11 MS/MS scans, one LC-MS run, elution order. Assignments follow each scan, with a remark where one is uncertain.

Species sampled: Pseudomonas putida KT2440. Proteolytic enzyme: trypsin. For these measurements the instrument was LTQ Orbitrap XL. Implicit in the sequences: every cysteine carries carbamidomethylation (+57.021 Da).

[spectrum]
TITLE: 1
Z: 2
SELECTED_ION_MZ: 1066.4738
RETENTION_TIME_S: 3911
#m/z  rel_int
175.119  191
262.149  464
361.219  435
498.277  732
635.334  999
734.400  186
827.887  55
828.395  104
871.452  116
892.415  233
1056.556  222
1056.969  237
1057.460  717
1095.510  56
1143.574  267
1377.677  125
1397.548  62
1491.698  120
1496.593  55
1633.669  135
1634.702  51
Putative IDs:
* TMDEYNSFSGQHVHHVSR via the M+1 peak (0.99)
Elemental formula: C90H131N29O30S; Calculated mass: 2129.9337 Da; Matched intensity: 98%; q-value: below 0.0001; From protein: Uncharacterized protein (PP_3699, Q88GM2)
Peak identities: y1 = 175.119; y2 = 262.149; y3 = 361.219; y4 = 498.277; y5 = 635.334; y6 = 734.400; y7 = 871.452; y9 = 1056.556; y10 = 1143.574; y12 = 1377.677; y13 = 1491.698; y14++ = 827.887; y15++ = 892.415; b12 = 1397.548; b13 = 1496.593; b14 = 1633.669; parent-H2O++ = 1056.969; parent-NH3++ = 1057.460; y14++ isotope = 828.395

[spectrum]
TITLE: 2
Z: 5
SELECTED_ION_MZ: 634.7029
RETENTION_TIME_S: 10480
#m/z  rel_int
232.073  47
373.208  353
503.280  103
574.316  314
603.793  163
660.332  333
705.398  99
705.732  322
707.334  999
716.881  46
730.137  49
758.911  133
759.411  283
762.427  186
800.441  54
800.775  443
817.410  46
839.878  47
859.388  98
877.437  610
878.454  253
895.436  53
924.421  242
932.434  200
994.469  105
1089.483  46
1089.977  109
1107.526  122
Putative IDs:
* AVGDASDKDNKHAFPYMWGSIGIGYNPEK via the M+2 peak (0.60)
* something else (0.40)
Peak identities: y3 = 373.208; y6 = 707.334; y8 = 877.437; b9 = 859.388; b17++ = 924.421; b20++ = 1089.483; b26+++ = 932.434; b20++ isotope = 1089.977

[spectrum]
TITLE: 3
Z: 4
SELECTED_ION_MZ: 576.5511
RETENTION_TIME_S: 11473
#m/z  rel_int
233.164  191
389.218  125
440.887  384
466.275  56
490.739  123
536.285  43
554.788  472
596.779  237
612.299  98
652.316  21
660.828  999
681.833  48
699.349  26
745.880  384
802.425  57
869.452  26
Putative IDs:
* FIQFYLGLPDERVEEYRK via the M+1 peak (0.50)
* FIQFYLGLPDERLDEYRK via the M+1 peak (0.40)
The evidence is split between these peptides.
Peak identities (top candidate): y3 = 466.275; y8++ = 554.788; y9++ = 612.299; y10++ = 660.828; y10+++ = 440.887; y12++ = 745.880; y13++ = 802.425; b3 = 389.218; b4 = 536.285; b5 = 699.349; b7 = 869.452; y10-NH3++ = 652.316; a2 = 233.164

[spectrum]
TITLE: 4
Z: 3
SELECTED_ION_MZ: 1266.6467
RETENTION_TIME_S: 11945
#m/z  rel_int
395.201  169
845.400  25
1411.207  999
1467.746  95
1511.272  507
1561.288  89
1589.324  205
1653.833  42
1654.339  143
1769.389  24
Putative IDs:
* IFTEEGVSIPVTVIEIEPNRVTQFKTEETDGYR via the M+1 peak (0.60)
* something else (0.40)
Peak identities: y3 = 395.201; y24++ = 1411.207; y25++ = 1467.746; y26++ = 1511.272; y28++ = 1589.324; y29++ = 1653.833; b8-H2O = 845.400; y29++ isotope = 1654.339

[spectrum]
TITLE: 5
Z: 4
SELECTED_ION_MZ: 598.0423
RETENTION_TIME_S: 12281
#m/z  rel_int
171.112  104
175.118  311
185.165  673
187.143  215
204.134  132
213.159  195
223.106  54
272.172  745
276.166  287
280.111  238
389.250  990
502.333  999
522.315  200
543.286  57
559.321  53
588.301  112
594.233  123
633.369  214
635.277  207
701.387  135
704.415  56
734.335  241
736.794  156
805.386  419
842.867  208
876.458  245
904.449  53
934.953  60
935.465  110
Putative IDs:
* VLCFDEFHVHDIGDAMLLTR via the M+1 peak (0.98)
Elemental formula: C106H162N28O31S2; Calculated mass: 2387.1402 Da; Matched intensity: 60%; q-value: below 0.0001; From protein: Cell division protein ZapE (PP_2352, Q88KD8)
Peak identities: y1 = 175.118; y2 = 276.166; y3 = 389.250; y4 = 502.333; y5 = 633.369; y6 = 704.415; y8 = 876.458; y16++ = 934.953; b2 = 213.159; b5 = 635.277; b14++ = 842.867; a2 = 185.165; IG internal = 171.112

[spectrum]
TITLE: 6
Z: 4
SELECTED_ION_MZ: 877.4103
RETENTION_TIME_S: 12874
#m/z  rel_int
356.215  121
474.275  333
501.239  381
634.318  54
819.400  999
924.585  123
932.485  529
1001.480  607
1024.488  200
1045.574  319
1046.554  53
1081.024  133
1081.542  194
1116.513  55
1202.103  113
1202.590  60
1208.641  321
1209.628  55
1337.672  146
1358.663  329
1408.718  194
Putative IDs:
* VINDVSEMDKVQPGDVLVSDM(+15.99)TDPDWEPVMK via the M+2 peak (0.55)
* something else (0.45)
Peak identities: y4 = 474.275; y8 = 1001.480; y8++ = 501.239; y9 = 1116.513; b12 = 1358.663

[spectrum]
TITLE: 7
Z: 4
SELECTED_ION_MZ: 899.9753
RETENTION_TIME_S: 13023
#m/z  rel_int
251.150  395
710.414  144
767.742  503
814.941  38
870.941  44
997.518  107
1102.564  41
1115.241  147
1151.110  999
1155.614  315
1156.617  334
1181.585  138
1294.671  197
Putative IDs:
* AKEAPAAAGATGGAGIPPIPAVDFSKFGEVEEVALTR via the M+2 peak (0.60)
* something else (0.40)
Peak identities: y10 = 1102.564; y18++ = 997.518; y21++ = 1151.110; y21+++ = 767.742; b15 = 1181.585; b16 = 1294.671

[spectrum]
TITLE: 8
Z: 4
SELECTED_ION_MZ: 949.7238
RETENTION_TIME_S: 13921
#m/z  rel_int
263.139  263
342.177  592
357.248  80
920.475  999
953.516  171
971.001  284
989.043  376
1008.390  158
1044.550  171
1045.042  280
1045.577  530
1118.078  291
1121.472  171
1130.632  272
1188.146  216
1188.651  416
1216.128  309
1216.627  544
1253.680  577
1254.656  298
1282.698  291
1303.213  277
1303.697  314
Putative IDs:
* MLEEQDFDLIEPVFFTTSNVGGQGPNVGKDTAPLK via the M+2 peak (0.60)
* something else (0.40)
Peak identities: y3 = 357.248; y19++ = 920.475; y20++ = 971.001; y21++ = 1044.550; y22++ = 1118.078; y24++ = 1216.128; b8 = 1008.390; b9 = 1121.472; VGGQ internal = 342.177; y21++ isotope = 1045.042; y24++ isotope = 1216.627

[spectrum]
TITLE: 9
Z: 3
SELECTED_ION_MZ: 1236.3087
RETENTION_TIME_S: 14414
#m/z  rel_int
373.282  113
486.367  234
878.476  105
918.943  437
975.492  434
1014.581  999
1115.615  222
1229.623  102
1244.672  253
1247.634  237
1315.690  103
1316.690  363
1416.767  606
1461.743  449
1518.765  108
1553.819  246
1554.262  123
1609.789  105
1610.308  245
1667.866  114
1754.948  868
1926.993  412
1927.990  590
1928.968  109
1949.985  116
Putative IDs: not identified

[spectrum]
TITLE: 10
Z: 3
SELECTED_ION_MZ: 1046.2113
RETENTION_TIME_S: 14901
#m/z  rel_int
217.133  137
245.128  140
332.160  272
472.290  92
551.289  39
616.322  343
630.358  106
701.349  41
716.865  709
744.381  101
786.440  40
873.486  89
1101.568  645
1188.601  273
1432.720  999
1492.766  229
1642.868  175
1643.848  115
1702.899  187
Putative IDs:
* AFAEFLLKGEADSLPIPFSPMSGVSAPSLR via the M+2 peak (0.90)
Elemental formula: C144H224N34O42S; Calculated mass: 3133.6158 Da; Matched intensity: 87%; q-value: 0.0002; From protein: L-pipecolate oxidase (amaA, Q88CC4)
Peak identities: y4 = 472.290; y6 = 630.358; y8 = 786.440; y9 = 873.486; y11 = 1101.568; y11++ = 551.289; y12 = 1188.601; y14 = 1432.720; y14++ = 716.865; y16 = 1642.868; b14 = 1492.766; b16 = 1702.899; PF-CO internal = 217.133; PF internal = 245.128; PFS internal = 332.160

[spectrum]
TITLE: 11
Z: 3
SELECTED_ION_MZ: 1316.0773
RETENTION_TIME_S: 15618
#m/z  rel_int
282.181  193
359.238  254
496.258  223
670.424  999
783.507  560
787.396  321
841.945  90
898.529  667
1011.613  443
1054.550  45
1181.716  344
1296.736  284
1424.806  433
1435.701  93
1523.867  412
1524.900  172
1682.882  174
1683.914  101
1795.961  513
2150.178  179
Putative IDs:
* LAPFGATEPGISSVELLLPLAMTLVQDGLLDLPTLLAR via the M+1 peak (0.90)
Elemental formula: C181H302N42O53S; Calculated mass: 3944.1948 Da; Matched intensity: 90%; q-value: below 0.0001
Peak identities: y3 = 359.238; y6 = 670.424; y7 = 783.507; y8 = 898.529; y9 = 1011.613; y11 = 1181.716; y12 = 1296.736; y13 = 1424.806; y14 = 1523.867; y20 = 2150.178; b3 = 282.181; b8 = 787.396; b11 = 1054.550; b17 = 1682.882; b18 = 1795.961